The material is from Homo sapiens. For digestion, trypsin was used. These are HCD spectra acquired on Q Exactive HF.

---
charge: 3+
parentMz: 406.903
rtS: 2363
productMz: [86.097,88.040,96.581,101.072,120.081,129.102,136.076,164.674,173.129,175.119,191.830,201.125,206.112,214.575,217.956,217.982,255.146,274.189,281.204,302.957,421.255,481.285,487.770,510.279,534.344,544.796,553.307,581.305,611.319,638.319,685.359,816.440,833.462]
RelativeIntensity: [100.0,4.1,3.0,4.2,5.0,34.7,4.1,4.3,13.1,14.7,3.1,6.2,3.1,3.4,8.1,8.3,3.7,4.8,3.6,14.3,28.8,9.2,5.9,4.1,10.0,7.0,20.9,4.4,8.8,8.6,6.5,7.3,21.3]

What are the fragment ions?
175.119 (y1); 274.189 (y2); 421.255 (y3); 534.344 (y4); 833.462 (y7); 481.285 (y8 2+); 553.307 (y10 2+); 685.359 (b7); 816.440 (y7-NH3); 544.796 (y10-NH3 2+); 86.097 (imm(L/I)); 101.072 (imm(Q)); 120.081 (imm(F))

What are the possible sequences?
IGSKGNQIFVR
Match probability: 0.99

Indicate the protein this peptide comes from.
Myelin expression factor 2 (MYEF2, Q9P2K5), residues 518 to 528.